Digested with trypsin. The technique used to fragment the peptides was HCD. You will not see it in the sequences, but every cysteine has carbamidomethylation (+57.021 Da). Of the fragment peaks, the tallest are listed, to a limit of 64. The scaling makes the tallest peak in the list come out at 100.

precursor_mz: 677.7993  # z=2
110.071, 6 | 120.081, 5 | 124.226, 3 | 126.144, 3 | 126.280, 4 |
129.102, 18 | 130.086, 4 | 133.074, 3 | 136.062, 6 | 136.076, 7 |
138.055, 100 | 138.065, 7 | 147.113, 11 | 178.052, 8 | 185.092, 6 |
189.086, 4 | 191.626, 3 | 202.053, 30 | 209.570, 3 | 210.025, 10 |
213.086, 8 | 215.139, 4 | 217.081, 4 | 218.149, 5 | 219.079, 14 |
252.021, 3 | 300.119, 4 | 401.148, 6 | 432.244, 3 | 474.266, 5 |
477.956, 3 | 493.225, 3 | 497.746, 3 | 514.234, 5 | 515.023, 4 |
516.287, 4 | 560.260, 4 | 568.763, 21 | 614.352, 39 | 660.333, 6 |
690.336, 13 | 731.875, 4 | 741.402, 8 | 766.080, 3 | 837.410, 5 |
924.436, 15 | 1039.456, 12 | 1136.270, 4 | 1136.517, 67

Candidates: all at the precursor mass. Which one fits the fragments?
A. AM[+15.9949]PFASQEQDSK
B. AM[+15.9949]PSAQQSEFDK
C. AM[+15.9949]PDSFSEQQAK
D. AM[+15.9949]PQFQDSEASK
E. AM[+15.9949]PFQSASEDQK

Answer: C

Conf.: confident
Identified fragments: 1136.517 = y(10), 568.763 = y(10) 2+, 129.102 = y(1)-H2O, 924.436 = y(8), 219.079 = b(2), 690.336 = y(6), 1039.456 = y(9), 147.113 = y(1), 474.266 = y(4), 218.149 = y(2), 837.410 = y(7), 120.081 = imm. F, 300.119 = PDS internal, 130.086 = y(1)-NH3